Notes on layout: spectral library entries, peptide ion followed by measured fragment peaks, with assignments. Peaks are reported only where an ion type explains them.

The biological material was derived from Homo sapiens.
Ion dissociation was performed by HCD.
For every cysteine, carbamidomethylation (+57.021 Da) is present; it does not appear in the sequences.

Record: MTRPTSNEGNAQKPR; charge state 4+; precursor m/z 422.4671
[
	172.073=84 (int. GN)
	175.120=197 (y1)
	205.102=80 (a2)
	255.147=75 (y2-NH3)
	256.155=96 (y4-NH3^2)
	258.158=200 (int. TR)
	272.174=972 (y2)
	300.187=207 (y5^2)
	348.696=62 (y6-NH3^2)
	357.209=111 (y6^2)
	377.208=78 (y7-NH3^2)
	385.721=355 (y7^2)
	389.199=125 (b3)
	400.270=454 (y3)
	441.236=223 (y8-H2O^2)
	450.242=230 (y8^2)
	456.261=130 (int. TRPT)
	485.590=199 (y13^3)
	498.750=97 (y9-NH3^2)
	507.267=192 (y9^2)
	519.274=1000 (y14^3)
	528.330=590 (y4)
	542.264=70 (y10-NH3^2)
	550.778=86 (y10^2)
	587.303=130 (b5)
	599.367=480 (y5)
	641.316=73 (y12-NH3^2)
	649.833=104 (y12^2)
	656.323=61 (b6-H2O)
	674.334=106 (b6)
	696.382=95 (y6-NH3)
	713.411=261 (y6)
	753.408=168 (y7-NH3)
	770.434=404 (y7)
	788.378=87 (b7)
	899.471=81 (y8)
]
Match probability: 99%